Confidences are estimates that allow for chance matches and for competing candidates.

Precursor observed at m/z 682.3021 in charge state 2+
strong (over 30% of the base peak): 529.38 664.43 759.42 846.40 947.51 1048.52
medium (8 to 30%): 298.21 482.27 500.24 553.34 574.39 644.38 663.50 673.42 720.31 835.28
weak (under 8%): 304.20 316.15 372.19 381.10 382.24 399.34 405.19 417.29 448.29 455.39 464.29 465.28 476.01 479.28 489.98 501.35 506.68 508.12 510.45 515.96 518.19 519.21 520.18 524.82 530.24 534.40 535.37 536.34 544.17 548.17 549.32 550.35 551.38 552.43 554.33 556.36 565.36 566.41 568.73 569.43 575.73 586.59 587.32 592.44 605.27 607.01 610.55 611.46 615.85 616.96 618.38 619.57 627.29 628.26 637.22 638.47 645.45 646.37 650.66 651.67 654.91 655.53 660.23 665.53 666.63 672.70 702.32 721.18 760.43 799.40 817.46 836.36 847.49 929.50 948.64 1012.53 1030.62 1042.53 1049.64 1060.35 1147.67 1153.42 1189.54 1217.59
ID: DTVTTSDDPQER, very strong
Molecular formula: C53H86N16O26 | Theoretical neutral mass: 1362.5899 Da | Share of listed intensity explained: 60% | Bond coverage: 8 of 11 | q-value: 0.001 | Measured neutral mass: 1362.590 Da | Order taken from the database: D1-T2, P9-E11
Fragment annotation:
298.21: b3-H2O
316.15: b3
399.34: b4-H2O
417.29: b4
500.24: b5-H2O
501.35: b5-H2O+i
518.19: b5
519.21: b5+i
524.82: y9^2
529.38: y4
530.24: y4+i
574.39: y10^2
587.32: b6-H2O
605.27: b6
644.38: y5
645.45: y5+i
673.42: p-H2O^2
702.32: b7-H2O
720.31: b7
721.18: b7+i
759.42: y6
760.43: y6+i
817.46: b8-H2O
835.28: b8
836.36: b8+i
846.40: y7
847.49: y7+i
929.50: y8-H2O
947.51: y8
948.64: y8+i
1048.52: y9
1049.64: y9+i
1147.67: y10
1189.54: b11

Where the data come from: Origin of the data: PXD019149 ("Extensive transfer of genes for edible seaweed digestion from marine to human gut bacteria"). The sample material stems from Bacteroides thetaiotaomicron. The sample: strain: 3731. Proteolysis was carried out with trypsin. Measured on LTQ Orbitrap Classic. The fragment scans are low resolution (about ±0.5 m/z).